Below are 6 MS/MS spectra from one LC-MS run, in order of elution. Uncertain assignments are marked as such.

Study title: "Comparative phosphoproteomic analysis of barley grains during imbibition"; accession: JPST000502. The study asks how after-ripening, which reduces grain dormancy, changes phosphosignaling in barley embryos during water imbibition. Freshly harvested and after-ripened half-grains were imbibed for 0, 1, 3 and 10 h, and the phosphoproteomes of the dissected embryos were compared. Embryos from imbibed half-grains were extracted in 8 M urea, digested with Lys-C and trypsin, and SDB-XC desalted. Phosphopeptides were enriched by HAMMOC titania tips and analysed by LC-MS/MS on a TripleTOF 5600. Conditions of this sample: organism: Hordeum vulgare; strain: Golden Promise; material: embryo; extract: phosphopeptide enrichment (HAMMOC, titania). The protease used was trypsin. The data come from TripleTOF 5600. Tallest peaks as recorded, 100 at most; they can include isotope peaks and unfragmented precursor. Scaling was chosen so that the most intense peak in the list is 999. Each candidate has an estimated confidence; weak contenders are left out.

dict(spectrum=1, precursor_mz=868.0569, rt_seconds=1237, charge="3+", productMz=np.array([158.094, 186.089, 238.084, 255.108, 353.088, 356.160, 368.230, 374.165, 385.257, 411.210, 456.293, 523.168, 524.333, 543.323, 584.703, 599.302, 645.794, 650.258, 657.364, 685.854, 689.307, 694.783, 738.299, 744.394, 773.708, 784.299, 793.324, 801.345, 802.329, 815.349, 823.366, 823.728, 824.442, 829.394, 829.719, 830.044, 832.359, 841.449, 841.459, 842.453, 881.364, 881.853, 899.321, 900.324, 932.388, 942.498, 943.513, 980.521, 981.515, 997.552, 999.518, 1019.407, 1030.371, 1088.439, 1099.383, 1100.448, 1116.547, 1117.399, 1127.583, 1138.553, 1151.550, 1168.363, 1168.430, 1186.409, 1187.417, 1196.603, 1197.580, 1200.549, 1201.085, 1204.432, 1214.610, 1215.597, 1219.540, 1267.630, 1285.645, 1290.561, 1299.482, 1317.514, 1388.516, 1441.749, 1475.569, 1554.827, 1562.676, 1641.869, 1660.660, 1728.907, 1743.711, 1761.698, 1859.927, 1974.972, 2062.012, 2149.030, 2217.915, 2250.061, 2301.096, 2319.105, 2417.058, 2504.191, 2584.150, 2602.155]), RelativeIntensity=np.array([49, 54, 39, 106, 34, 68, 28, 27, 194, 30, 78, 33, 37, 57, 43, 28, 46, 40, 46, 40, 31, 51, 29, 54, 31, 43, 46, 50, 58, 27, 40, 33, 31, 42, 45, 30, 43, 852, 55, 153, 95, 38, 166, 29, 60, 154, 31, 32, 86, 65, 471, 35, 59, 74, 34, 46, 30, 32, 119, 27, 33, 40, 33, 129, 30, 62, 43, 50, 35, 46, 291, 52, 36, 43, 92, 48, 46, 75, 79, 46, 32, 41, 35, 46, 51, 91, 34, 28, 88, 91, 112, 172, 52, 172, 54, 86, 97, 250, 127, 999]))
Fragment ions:
385.257: y3
456.293: y4
543.323: y5
657.364: y6
744.394: y7
841.449: y8
942.498: y9
999.518: y10
1127.583: y11
1214.610: y12
1285.645: y13
784.299: b7
899.321: b8
1030.371: b9
1117.399: b10
1204.432: b11
1317.514: b12
694.783: b13^2
1475.569: b14
738.299: b14^2
802.329: b15^2
1660.660: b16
1761.698: b17
881.364: b17^2
2217.915: b22
158.094: y1-NH3
368.230: y3-NH3
824.442: y8-NH3
981.515: y10-H2O
1196.603: y12-H2O
1197.580: y12-NH3
599.302: y12-NH3^2
1267.630: y13-H2O
411.210: b4-H3PO4
801.345: b8-H3PO4
932.388: b9-H3PO4
1019.407: b10-H3PO4
1099.383: b10-H2O
1186.409: b11-H2O
1187.417: b11-NH3
1219.540: b12-H3PO4
1299.482: b12-H2O
650.258: b12-H2O^2
1290.561: b13-H3PO4
645.794: b13-H3PO4^2
689.307: b14-H3PO4^2
793.324: b15-H2O^2
1562.676: b16-H3PO4
1743.711: b17-H2O
832.359: b17-H3PO4^2
1100.448: b22-H2O^2
2602.155: parent
186.089: internal NA
353.088: internal NAS(+79.97)
374.165: internal SQGT
842.453: y8 M+1
900.324: b8 M+1
Top candidate: RNAS(+79.97)TSSDMSSLASQGTPSNSAPLR
Estimated confidence: 0.45
Also possible: RNAST(+79.97)SSDMSSLASQGTPSNSAPLR (0.25); RNASTS(+79.97)SDMSSLASQGTPSNSAPLR (0.20); RNASTSS(+79.97)DMSSLASQGTPSNSAPLR (0.10)
Too few site-determining ions to place the modification firmly.
Observed mass: 2601.149 Da

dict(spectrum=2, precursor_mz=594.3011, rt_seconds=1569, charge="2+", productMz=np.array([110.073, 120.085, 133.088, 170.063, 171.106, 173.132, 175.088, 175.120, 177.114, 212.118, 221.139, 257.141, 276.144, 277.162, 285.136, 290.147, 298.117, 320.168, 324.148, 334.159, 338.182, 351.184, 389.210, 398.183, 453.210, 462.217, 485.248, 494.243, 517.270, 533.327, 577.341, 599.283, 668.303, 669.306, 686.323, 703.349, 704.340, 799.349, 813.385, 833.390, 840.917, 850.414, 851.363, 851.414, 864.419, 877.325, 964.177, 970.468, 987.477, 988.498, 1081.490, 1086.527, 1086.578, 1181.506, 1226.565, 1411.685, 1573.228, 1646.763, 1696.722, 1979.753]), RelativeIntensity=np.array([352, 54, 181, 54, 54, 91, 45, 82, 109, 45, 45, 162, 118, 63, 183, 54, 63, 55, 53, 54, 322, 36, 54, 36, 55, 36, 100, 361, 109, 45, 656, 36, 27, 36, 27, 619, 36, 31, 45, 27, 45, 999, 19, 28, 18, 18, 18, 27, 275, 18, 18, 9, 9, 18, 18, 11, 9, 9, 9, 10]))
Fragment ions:
175.120: y1
290.147: y2
389.210: y3
517.270: y4
703.349: y5
850.414: y6
987.477: y7
494.243: y7^2
1086.527: y8
338.182: b3
485.248: b4
686.323: y5-NH3
833.390: y6-NH3
970.468: y7-NH3
320.168: b3-H2O
173.132: a2
257.141: internal HF-CO
285.136: internal HF
110.073: Imm-H
851.414: y6 M+1
Top candidate: TVHFWQVDR
Estimated confidence: 0.99
Also possible: none
Calculated mass: 1186.5883 Da | Observed mass: 1186.588 Da | Residues whose order the peaks leave open: none

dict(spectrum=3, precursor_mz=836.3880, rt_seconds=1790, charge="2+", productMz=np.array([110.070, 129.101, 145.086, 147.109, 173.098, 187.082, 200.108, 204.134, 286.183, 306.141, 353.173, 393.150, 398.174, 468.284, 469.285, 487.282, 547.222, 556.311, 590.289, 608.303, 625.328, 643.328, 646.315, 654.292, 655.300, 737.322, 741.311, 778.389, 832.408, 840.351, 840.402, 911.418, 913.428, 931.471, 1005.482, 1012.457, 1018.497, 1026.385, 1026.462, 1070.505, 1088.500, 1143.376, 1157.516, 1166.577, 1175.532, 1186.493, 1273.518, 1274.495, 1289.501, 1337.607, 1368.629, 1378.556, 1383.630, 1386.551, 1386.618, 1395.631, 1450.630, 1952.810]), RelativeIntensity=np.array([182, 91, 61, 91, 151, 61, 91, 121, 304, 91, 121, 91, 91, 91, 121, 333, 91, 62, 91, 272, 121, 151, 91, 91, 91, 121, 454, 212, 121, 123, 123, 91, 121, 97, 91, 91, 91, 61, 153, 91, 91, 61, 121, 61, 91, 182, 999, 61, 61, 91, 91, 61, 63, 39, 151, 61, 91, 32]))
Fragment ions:
204.134: y2
487.282: y5
654.292: y6
741.311: y7
840.402: y8
911.418: y9
1026.462: y10
1186.493: y11
1273.518: y12
1386.618: y13
286.183: b3
646.315: b6
832.408: b8
931.471: b9
1018.497: b10
469.285: y5-H2O
556.311: y6-H3PO4
1088.500: y11-H3PO4
1175.532: y12-H3PO4
468.284: b5-H2O
913.428: b9-H2O
1450.630: b14-H2O
Top candidate: TALLSC(+57.02)DAVSS(+79.97)PSVGK
Estimated confidence: 0.65
Also possible: TALLSC(+57.02)DAVSSPS(+79.97)VGK (0.35)
Too few site-determining ions to place the modification firmly.
Observed mass: 1670.761 Da

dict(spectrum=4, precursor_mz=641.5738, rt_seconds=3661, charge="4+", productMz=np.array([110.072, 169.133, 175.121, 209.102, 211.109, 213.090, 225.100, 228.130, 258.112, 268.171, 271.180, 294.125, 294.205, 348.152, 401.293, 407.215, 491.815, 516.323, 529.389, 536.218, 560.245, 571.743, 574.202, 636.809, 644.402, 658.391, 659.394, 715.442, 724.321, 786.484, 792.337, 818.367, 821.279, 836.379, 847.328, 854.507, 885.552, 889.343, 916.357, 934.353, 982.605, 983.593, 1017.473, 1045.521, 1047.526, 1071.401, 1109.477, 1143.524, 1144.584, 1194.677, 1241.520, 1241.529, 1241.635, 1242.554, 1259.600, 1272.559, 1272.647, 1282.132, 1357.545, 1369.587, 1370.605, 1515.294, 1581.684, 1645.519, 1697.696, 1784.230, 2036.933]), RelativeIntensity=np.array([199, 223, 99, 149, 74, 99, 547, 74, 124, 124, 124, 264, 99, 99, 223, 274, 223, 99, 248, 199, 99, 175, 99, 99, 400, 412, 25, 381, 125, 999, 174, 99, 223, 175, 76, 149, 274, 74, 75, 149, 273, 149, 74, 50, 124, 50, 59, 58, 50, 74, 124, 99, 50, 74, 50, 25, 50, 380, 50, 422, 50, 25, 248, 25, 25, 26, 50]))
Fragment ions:
529.389: y4
644.402: y5
715.442: y6
786.484: y7
885.552: y8
982.605: y9
491.815: y9^2
1194.677: y11
225.100: b2
821.279: b7
934.353: b8
536.218: b9^2
571.743: b10^2
1241.529: b11
1369.587: b12
1581.684: b14
560.245: b15^3
294.125: b3-H3PO4
574.202: b5-H2O
836.379: b8-H3PO4
916.357: b8-H2O
1282.132: parent^2
209.102: internal HA
110.072: Imm-H
Top candidate: SHS(+79.97)ISNDLHAVQPDPVAADILRK
Estimated confidence: 0.90
Also possible: SHSIS(+79.97)NDLHAVQPDPVAADILRK (0.05)
Too few site-determining ions to place the modification firmly.
Calculated mass: 2562.2592 Da | Observed mass: 2562.266 Da | Residues whose order the peaks leave open: S1-H2, S3-D7, P13-D14, I20-K23

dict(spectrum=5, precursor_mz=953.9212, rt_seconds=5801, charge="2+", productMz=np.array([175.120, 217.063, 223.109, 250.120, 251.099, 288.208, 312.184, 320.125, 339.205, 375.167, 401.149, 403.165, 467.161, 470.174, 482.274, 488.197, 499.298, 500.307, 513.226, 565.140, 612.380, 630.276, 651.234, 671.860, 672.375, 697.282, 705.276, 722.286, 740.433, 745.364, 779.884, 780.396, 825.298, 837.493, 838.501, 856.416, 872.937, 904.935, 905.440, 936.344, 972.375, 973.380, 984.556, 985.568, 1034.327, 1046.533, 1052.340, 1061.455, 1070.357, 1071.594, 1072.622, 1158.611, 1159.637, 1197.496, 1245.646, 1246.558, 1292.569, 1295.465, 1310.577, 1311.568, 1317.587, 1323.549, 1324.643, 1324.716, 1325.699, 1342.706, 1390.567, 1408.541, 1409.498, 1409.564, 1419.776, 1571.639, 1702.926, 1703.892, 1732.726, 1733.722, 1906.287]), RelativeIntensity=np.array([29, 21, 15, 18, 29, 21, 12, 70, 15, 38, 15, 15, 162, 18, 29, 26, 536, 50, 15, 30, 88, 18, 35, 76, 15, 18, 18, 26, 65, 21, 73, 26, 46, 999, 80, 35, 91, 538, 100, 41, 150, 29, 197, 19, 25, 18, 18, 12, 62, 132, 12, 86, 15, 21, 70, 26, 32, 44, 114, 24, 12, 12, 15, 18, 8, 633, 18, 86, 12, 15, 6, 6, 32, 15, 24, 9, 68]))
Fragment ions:
175.120: y1
288.208: y2
499.298: y4
612.380: y5
740.433: y6
837.493: y7
984.556: y8
1071.594: y9
1158.611: y10
1245.646: y11
1342.706: y12
671.860: y12^2
745.364: y13^2
251.099: b2
565.140: b4
1070.357: b9
1295.465: b11
1408.541: b12
1732.726: b15
482.274: y4-NH3
1324.716: y12-H2O
1325.699: y12-NH3
779.884: y14-H3PO4^2
320.125: b3-H3PO4
467.161: b4-H3PO4
651.234: b6-H3PO4
825.298: b8-H3PO4
972.375: b9-H3PO4
1052.340: b9-H2O
1197.496: b11-H3PO4
1310.577: b12-H3PO4
223.109: a2
904.935: parent-H3PO4^2
339.205: internal PQL
838.501: y7 M+1
905.440: parent-H3PO4^2 M+1
973.380: b9-H3PO4 M+1
985.568: y8 M+1
1733.722: b15 M+1
Top candidate: SYS(+79.97)M(+15.99)PSSSFPQLPNIR
Estimated confidence: 0.98
Also possible: none
Calculated mass: 1905.8332 Da | Observed mass: 1905.828 Da | Residues whose order the peaks leave open: S1-Y2, P13-N14

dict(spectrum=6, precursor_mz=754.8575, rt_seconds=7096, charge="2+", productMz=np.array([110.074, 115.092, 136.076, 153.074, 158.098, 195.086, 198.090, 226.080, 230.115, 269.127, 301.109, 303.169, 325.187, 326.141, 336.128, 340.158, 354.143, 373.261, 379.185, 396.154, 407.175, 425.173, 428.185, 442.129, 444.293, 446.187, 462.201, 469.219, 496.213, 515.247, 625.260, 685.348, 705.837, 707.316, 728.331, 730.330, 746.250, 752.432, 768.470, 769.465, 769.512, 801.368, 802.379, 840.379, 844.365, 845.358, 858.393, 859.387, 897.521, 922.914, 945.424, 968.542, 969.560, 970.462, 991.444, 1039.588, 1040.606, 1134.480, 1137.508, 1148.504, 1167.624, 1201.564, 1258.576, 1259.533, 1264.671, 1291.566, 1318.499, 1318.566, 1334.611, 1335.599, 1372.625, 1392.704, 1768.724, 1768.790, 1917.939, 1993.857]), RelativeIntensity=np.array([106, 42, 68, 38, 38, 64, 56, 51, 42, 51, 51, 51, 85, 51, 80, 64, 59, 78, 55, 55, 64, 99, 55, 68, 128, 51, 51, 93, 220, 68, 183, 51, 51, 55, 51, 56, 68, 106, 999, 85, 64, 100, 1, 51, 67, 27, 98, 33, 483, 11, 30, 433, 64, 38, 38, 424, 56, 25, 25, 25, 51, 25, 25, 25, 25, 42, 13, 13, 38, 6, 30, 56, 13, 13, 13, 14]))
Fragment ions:
373.261: y3
444.293: y4
768.470: y7
897.521: y8
968.542: y9
1039.588: y10
1334.611: b14
301.109: b4-H3PO4
325.187: internal PQV
Top candidate: S(+79.97)SSGAAAEPQVAVVR
Estimated confidence: 0.60
Also possible: SSS(+79.97)GAAAEPQVAVVR (0.25); SS(+79.97)SGAAAEPQVAVVR (0.15)
Too few site-determining ions to place the modification firmly.
Observed mass: 1507.700 Da